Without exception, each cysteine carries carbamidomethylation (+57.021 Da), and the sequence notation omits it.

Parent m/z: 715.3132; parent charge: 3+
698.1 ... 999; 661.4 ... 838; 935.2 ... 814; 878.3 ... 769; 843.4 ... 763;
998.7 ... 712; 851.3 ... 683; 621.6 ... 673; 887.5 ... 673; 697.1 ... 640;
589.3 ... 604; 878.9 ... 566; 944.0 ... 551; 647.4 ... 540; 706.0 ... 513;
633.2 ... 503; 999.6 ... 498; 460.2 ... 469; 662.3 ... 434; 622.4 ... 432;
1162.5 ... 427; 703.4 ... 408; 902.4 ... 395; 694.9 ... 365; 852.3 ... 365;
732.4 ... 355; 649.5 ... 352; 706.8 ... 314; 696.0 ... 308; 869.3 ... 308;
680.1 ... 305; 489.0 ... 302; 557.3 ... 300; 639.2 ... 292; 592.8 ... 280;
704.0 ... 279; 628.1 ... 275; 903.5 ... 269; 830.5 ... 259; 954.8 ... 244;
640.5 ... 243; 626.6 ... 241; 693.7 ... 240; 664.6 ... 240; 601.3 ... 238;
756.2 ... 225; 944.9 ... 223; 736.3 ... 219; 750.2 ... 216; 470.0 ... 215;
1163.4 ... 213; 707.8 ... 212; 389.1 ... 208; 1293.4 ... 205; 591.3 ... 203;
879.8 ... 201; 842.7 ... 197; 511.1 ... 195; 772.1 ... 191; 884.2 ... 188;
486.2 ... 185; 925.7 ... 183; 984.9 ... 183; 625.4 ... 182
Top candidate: SGLIDDMGIEDM[Oxidation]MMEALEK 0.85; or SGLIDDMGIEDMMM[Oxidation]EALEK 0.10; or SGLIDDMGIEDMM[Oxidation]MEALEK 0.05
Same sequence; the site is what is uncertain.
Mods: oxidation on M12; Error: -0.7 ppm; Backbone bonds with an ion: 12 of 18; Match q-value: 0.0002; Observed mass: 2142.918 Da
Explained peaks for the leading candidate: {"y3": 389.1, "y4": 460.2, "y5": 589.3, "y7": 851.3, "y9^2": 557.3, "y10^2": 621.6, "y15^2": 887.5, "y16^2": 944.0, "b5": 486.2, "b6": 601.3, "b7": 732.4, "b9": 902.4, "b12": 1293.4, "b12^2": 647.4, "b15^2": 842.7, "b16^2": 878.3, "b17^2": 935.2, "b13-18^2": 704.0, "y7 13C": 852.3, "b9 13C": 903.5}

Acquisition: The protease used was trypsin. Peptide fragmentation: CID. The fragment scans are low resolution (about ±0.5 m/z).